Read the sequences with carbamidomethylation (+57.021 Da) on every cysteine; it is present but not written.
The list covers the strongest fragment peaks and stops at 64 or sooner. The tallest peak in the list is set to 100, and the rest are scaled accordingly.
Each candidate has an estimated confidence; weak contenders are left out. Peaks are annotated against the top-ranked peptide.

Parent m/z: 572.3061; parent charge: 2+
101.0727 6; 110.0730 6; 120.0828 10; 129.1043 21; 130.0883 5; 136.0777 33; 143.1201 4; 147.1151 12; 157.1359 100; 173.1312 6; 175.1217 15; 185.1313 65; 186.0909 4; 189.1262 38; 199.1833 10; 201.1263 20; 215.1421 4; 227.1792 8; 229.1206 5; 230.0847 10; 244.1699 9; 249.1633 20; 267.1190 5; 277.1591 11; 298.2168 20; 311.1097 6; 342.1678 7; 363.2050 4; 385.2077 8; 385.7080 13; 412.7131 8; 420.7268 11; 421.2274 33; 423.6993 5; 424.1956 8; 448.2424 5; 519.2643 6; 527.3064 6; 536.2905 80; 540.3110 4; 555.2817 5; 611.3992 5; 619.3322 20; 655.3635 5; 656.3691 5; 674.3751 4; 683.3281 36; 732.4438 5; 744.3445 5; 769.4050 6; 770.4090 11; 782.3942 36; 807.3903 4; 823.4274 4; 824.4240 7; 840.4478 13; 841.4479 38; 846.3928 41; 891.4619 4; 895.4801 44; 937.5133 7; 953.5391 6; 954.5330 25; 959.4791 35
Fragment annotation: 157.1359 a2, 536.2905 y4, 185.1313 b2, 895.4801 y7-CH4SO, 846.3928 y6, 683.3281 y5, 782.3942 y6-CH4SO, 959.4791 y7, 136.0777 imm(Y), 421.2274 y3-H2O, 298.2168 b3, 619.3322 y5-CH4SO, 249.1633 internal LY-CO, 175.1217 y1, 277.1591 internal LY, 199.1833 internal IL-CO, 227.1792 internal IL, 424.1956 internal LYM(+15.99), 342.1678 y5^2+, 311.1097 internal YM(+15.99), 519.2643 y4-NH3, 423.6993 y6^2+
Candidates, best first:
1. AILYM(+15.99)PTYR, 0.99
Monoisotopic mass: 1142.5794 Da
Mass error: +15.9 ppm
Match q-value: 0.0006
Protein's organism: Brochothrix thermosphacta
Measured neutral mass: 1142.598 Da

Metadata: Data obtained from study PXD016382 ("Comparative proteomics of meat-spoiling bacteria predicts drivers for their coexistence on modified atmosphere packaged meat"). Recorded for this sample: material: bacterial cells; medium: meat simulation medium; time: exponential growth phase. The enzyme used for digestion was trypsin. The mass spectrometer used was Q Exactive HF-X, with HCD as the fragmentation method.